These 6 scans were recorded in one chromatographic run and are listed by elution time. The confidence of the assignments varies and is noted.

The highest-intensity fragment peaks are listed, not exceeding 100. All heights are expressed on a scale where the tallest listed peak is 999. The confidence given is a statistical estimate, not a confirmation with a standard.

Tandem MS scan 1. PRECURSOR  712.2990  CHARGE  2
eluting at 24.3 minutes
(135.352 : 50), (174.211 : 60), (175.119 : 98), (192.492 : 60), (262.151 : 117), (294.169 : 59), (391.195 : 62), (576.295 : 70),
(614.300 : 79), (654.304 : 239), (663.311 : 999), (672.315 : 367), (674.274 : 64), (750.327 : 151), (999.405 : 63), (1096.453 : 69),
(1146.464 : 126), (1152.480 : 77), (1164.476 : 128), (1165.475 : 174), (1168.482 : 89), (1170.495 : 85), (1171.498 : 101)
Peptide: [TMTpro]-S[Phospho]SDTEEESR (60%); else [TMTpro]-SS[Phospho]DTEEESR (35%)
Explained peaks, assuming the first:
  175.119 y1
  262.151 y2
  391.195 y3
  576.295 b3-H3PO4
  663.311 parent-H3PO4²⁺
  674.274 b3
  750.327 y6

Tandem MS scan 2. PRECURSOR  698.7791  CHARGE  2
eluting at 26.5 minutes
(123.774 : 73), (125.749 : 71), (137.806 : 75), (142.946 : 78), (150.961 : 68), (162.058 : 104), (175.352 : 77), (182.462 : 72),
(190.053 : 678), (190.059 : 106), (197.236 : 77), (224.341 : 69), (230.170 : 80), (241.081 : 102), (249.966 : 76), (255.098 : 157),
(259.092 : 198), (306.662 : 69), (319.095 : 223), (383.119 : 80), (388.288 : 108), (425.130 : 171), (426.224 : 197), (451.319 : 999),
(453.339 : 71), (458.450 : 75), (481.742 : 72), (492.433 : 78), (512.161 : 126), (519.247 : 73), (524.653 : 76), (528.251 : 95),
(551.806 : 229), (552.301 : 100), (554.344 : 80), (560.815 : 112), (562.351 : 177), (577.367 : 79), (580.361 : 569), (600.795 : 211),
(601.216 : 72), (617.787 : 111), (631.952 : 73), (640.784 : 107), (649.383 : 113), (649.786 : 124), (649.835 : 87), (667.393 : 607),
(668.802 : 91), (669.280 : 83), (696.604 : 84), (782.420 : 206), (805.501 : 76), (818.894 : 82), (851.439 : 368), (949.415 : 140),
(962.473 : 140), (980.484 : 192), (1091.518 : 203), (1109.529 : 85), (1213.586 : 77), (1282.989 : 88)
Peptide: [Acetyl]-M[Oxidation]EES[Phospho]DSEK[TMTpro] (98%)
Explained peaks:
  162.058 a1
  190.053 b1
  241.081 int. EE-H2O
  255.098 b2-CH4SO
  259.092 int. EE
  319.095 b2
  426.224 y5-H3PO4²⁺
  451.319 y1
  562.351 y2-H2O
  580.361 y2
  649.383 y3-H2O
  649.786 parent-H3PO4²⁺
  667.393 y3
  782.420 y4
  851.439 y5-H3PO4
  949.415 y5
  980.484 y6-H3PO4
  1109.529 y7-H3PO4

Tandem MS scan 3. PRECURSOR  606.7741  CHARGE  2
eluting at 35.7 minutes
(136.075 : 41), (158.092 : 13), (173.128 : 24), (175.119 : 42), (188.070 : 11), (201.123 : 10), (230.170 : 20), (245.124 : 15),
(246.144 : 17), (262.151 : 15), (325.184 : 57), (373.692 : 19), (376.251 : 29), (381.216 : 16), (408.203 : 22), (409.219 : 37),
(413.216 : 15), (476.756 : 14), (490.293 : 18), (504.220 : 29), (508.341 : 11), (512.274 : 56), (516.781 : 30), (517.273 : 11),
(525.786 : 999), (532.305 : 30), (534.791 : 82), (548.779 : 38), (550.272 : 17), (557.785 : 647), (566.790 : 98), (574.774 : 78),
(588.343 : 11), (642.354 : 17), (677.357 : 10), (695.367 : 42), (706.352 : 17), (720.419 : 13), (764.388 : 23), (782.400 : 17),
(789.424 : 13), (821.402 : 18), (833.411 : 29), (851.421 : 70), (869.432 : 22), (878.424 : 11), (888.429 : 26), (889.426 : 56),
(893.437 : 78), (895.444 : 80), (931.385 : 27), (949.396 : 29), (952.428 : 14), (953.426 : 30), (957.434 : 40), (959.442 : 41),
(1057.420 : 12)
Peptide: [TMTpro]-GAGM[Oxidation]S[Phospho]FSR (98%)
Explained peaks:
  158.092 y1-NH3
  175.119 y1
  245.124 y2-NH3
  262.151 y2
  409.219 y3
  490.293 b3
  557.785 parent-H3PO4²⁺
  574.774 parent-CH4SO²⁺
  706.352 b5-H3PO4

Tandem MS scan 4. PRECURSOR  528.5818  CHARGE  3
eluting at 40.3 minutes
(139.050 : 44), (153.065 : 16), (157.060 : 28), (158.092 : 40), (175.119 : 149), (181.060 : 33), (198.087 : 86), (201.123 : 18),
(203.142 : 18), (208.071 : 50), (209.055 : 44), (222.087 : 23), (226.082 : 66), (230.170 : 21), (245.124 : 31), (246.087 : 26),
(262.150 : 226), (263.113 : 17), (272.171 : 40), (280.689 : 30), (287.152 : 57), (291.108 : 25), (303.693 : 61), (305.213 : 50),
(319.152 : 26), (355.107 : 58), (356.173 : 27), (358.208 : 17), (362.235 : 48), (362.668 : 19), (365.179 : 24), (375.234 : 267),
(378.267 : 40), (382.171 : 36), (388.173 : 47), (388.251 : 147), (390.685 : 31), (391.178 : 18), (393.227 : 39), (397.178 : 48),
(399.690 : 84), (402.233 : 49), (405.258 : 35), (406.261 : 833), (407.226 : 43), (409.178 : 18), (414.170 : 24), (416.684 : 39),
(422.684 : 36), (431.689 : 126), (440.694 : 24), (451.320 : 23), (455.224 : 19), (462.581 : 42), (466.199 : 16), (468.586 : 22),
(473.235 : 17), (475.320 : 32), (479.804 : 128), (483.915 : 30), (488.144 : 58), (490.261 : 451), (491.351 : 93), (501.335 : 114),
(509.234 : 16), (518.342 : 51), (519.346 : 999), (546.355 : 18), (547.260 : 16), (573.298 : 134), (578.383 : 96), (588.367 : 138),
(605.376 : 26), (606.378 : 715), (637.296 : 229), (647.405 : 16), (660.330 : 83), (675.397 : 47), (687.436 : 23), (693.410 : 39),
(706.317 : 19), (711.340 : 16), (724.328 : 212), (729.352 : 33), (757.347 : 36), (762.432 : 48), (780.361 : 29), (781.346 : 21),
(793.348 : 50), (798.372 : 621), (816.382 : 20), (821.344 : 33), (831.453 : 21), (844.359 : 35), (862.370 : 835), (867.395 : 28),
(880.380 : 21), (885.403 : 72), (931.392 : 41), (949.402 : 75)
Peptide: [TMTpro]-TLSSS[Phospho]SM[Oxidation]DLSR (98%)
Explained peaks:
  158.092 y1-NH3
  175.119 y1
  201.123 int. LS
  245.124 y2-NH3
  262.150 y2
  287.152 y5-CH4SO²⁺
  305.213 cleaved tag
  319.152 y5²⁺
  358.208 y3-NH3
  362.668 y6²⁺
  375.234 y3
  378.267 a1
  397.178 y7-H3PO4²⁺
  406.261 b1
  440.694 y8-H3PO4²⁺
  473.235 y4-NH3
  490.261 y4
  491.351 a2
  501.335 b2-H2O
  519.346 b2
  573.298 y5-CH4SO
  578.383 a3
  588.367 b3-H2O
  606.378 b3
  637.296 y5
  660.330 y6-CH4SO
  675.397 b4-H2O
  693.410 b4
  706.317 y6-H2O
  724.328 y6
  762.432 b5-H3PO4
  793.348 y7-H3PO4
  880.380 y8-H3PO4

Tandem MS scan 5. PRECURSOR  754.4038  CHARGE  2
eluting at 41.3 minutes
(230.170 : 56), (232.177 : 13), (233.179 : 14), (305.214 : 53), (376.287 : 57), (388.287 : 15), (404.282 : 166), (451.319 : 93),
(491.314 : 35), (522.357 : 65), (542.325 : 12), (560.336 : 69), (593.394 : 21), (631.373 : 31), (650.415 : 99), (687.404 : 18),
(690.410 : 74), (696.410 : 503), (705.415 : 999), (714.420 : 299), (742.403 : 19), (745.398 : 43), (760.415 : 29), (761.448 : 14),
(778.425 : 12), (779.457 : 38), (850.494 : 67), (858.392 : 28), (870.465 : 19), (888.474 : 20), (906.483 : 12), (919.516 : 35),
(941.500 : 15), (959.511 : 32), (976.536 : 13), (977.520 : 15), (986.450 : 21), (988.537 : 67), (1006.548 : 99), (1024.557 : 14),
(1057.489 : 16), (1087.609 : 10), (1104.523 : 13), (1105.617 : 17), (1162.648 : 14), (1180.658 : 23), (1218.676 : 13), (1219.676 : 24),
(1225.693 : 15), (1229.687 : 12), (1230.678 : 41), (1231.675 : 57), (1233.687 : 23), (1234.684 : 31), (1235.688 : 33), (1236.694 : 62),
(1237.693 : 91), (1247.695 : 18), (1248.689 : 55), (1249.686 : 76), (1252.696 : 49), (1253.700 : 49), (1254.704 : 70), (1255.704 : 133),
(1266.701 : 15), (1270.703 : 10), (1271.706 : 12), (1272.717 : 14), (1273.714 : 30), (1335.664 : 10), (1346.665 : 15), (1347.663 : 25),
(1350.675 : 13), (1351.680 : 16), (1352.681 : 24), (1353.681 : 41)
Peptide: [TMTpro]-VSS[Phospho]AEGAAK[TMTpro] (98%)
Explained peaks:
  305.214 cleaved tag
  376.287 a1
  404.282 b1
  451.319 y1
  491.314 b2
  522.357 y2
  560.336 b3-H3PO4
  593.394 y3
  631.373 b4-H3PO4
  650.415 y4
  705.415 parent-H3PO4²⁺
  745.398 parent-H2O²⁺
  760.415 b5-H3PO4
  761.448 y5-H2O
  779.457 y5
  850.494 y6
  858.392 b5
  888.474 b7-H3PO4
  919.516 y7-H3PO4
  959.511 b8-H3PO4
  986.450 b7
  1006.548 y8-H3PO4
  1057.489 b8
  1104.523 y8

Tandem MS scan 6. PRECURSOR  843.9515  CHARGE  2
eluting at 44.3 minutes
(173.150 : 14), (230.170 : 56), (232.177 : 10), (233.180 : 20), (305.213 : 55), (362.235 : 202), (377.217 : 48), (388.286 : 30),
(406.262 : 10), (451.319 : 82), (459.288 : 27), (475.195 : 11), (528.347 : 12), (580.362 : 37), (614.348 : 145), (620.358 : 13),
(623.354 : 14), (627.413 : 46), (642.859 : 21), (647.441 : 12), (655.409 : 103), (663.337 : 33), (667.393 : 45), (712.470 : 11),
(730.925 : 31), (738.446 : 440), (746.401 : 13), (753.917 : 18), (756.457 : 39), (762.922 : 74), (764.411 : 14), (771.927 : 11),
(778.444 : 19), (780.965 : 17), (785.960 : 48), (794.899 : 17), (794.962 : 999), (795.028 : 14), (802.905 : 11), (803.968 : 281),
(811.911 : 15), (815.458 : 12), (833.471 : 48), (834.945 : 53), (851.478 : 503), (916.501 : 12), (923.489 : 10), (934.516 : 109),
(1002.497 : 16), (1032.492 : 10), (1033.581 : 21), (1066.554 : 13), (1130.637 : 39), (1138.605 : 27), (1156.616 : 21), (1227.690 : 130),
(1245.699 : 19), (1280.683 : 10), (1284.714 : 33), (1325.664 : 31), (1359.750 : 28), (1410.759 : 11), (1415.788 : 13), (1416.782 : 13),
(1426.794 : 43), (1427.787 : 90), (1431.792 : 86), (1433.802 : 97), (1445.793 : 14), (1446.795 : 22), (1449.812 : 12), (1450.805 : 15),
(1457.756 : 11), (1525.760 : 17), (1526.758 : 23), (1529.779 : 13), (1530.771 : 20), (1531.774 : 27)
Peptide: [TMTpro]-GPPVT[Phospho]PSSEK[TMTpro] (98%)
Explained peaks:
  305.213 cleaved tag
  362.235 b1
  451.319 y1
  459.288 b2
  475.195 int. PPVT[Phospho]
  528.347 a3
  580.362 y2
  614.348 y9-H3PO4²⁺
  627.413 a4
  655.409 b4
  663.337 y9²⁺
  667.393 y3
  738.446 b5-H3PO4
  794.962 parent-H3PO4²⁺
  833.471 y5-H2O
  834.945 parent-H2O²⁺
  851.478 y5
  934.516 y6-H3PO4
  1002.497 b7-H2O
  1032.492 y6
  1033.581 y7-H3PO4
  1130.637 y8-H3PO4
  1138.605 b9-H3PO4
  1227.690 y9-H3PO4
  1325.664 y9

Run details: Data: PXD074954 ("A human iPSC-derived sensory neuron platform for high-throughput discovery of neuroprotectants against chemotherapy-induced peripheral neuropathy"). The specimen is from Homo sapiens. The study builds a human iPSC-derived sensory neuron model of paclitaxel-induced axon degeneration and screens kinase inhibitors for neuroprotection, identifying STE20 kinases (MAP4K4, MINK1, TNIK) as targets. This dataset holds the 24 high-pH reversed-phase fractions of one TMTpro 18plex phosphoproteome multiplex, in which the compared conditions are mixed within each run. Recorded for this sample: run type: fraction series; extract: Fe-NTA phosphopeptide enrichment; fraction: 6. Protein digestion was performed with trypsin. The mass spectrometer used was Orbitrap Ascend, with HCD as the fragmentation method.